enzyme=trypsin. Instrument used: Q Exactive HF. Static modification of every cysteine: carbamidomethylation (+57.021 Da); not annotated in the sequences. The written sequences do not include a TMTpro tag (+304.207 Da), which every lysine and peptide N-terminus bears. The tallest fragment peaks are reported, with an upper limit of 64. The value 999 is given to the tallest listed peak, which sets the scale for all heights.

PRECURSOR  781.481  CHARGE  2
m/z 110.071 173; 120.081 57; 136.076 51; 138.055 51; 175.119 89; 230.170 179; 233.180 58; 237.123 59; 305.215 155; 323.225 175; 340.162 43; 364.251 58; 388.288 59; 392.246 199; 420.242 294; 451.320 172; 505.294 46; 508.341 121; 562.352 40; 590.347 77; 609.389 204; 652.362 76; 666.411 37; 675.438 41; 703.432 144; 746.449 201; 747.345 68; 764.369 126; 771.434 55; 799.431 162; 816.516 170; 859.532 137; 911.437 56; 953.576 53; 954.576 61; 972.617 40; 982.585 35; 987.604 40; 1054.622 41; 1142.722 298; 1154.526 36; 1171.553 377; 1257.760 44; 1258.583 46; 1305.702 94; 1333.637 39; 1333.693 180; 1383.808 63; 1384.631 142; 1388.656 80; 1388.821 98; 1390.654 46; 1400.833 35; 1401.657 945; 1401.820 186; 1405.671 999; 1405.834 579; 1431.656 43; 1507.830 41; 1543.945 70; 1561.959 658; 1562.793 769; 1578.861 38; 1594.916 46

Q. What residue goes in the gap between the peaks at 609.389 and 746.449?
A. A residue mass of 137.059, that of histidine (H), matches the observed gap of 137.060.

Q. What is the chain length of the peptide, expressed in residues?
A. 9 residues in total.

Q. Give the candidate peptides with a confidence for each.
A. N[Deamidated]GLILHTGK
Chance of being right: 0.99

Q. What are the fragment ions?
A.
110.071  imm(H)
305.215  tag ion
392.246  a1
420.242  b1
451.320  y1
508.341  y2
562.352  a3
590.347  b3
609.389  y3
675.438  a4
703.432  b4
746.449  y4
816.516  b5
859.532  y5
953.576  b6
954.576  b6 isotope
972.617  y6
1054.622  b7
1142.722  y8
1561.959  parent

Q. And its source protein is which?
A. Neurexin-3 (Nrxn3, Q07310), residues 297 to 305; it is shared, with other genes numbering 1.

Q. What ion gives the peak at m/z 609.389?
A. The ion y3 gives the peak at m/z 609.389; it corresponds to the last 3 residues (TGK), charge 1+.

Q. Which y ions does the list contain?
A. y1, y2, y3, y4, y5, y6 and y8.

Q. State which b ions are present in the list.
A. b1, b3, b4, b5, b6 and b7.